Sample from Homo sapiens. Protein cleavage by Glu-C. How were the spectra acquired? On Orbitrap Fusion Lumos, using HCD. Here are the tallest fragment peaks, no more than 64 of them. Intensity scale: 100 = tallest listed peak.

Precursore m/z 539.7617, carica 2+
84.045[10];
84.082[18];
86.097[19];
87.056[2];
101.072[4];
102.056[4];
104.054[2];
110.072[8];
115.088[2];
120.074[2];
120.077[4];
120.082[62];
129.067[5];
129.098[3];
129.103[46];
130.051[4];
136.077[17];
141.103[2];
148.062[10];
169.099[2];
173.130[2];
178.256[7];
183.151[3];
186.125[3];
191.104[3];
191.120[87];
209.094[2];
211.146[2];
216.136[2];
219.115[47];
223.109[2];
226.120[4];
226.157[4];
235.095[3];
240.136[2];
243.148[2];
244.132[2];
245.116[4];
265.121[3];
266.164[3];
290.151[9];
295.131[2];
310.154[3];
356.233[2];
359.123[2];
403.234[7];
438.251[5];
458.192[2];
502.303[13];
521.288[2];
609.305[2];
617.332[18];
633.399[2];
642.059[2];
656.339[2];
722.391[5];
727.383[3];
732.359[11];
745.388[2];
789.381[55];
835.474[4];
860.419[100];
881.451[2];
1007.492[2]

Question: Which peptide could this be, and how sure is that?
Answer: AFAGDDVIRD - 99%

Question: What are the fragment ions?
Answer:
ion	m/z
y(8)+	860.42
a(2)+	191.12
imm F	120.08
b(8)+	789.38
b(2)+	219.12
imm L/I	86.10
y(5)+	617.33
y(4)+	502.30
y(6)+	732.36
b(3)+	290.15
y(3)+	403.23
internal-AG	129.07
internal-AG-CO	101.07
y(9)+	1007.49
internal-AGDD	359.12

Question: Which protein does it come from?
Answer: U3 small nucleolar RNA-associated protein 14 homolog A (UTP14A, Q9BVJ6), residues 598 to 607; number of other genes with the same peptide: 1.

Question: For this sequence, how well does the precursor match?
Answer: The theoretical m/z is 539.7618, which gives an error of -0.2 ppm.

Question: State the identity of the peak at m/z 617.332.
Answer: At m/z 617.332: y(5)+, corresponding to the last 5 residues (DVIRD), charge 1+.

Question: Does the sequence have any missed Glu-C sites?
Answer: No missed sites.